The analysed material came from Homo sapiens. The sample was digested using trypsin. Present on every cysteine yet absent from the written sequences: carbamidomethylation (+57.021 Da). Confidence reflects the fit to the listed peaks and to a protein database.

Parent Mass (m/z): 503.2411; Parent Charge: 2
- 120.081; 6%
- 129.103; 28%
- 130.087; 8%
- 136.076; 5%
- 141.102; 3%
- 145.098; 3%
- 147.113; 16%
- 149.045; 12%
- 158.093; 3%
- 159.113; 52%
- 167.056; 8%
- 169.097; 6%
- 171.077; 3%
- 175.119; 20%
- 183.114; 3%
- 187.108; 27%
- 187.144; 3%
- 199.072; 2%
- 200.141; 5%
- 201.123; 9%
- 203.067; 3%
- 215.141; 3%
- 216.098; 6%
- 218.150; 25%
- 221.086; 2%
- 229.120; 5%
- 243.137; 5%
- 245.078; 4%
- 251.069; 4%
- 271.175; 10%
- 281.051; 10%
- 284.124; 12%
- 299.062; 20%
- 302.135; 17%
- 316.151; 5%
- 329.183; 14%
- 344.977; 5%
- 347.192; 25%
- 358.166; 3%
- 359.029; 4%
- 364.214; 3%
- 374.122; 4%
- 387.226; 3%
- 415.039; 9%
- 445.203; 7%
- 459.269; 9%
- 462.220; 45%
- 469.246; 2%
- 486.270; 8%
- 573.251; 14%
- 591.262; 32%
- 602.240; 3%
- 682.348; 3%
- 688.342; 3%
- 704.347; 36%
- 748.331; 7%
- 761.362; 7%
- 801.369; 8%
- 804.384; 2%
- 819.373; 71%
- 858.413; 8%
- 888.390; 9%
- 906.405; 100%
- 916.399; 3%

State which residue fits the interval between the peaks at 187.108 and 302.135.
The gap equals 115.027 and corresponds to aspartate (D), which has a residue mass of 115.027.

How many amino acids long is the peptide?
9 residues long.

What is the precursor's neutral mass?
1004.468 Da, found by subtracting 1.00728 from the m/z and multiplying the difference by 2.

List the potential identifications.
VSDLEN(+0.98)EAK
Est. probability: 99%

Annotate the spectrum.
906.405 (y8), 819.373 (y7), 159.113 (a2), 462.220 (y4), 704.347 (y6), 591.262 (y5), 129.103 (y1-H2O), 187.108 (b2), 347.192 (y3), 218.150 (y2), 302.135 (b3), 147.113 (y1), 329.183 (y3-H2O), 573.251 (y5-H2O), 284.124 (b3-H2O), 201.123 (y2-NH3), 888.390 (y8-H2O), 801.369 (y7-H2O), 130.087 (y1-NH3), 169.097 (b2-H2O), 229.120 (int. DL), 316.151 (int. SDL), 200.141 (y2-H2O), 243.137 (int. LE), 245.078 (int. EN(+0.98)), 374.122 (int. EN(+0.98)E), 203.067 (int. SD), 215.141 (int. LE-CO)